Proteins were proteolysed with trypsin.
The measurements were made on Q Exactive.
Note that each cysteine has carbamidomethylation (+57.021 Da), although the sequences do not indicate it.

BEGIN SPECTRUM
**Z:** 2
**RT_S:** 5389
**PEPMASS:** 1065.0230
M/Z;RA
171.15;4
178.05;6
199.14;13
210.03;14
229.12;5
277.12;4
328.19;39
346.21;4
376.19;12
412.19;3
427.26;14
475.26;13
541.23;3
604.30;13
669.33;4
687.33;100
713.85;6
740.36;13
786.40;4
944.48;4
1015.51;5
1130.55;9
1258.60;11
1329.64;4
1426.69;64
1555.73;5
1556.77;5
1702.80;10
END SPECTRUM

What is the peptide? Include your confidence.
1. VVEVFEPAGADASAVPEDAQK - 99%

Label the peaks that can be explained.
171.15,a2
199.14,b2
229.12,int. VE
277.12,int. FE
328.19,b3
346.21,y3
376.19,int. EVF
412.19,int. PAGAD
427.26,b4
475.26,int. VEVF
541.23,int. PEDAQ
669.33,y6-H2O
687.33,y6
713.85,y15^2
786.40,y7
944.48,y9
1015.51,y10
1258.60,y13
1329.64,y14
1426.69,y15
1555.73,y16
1702.80,y17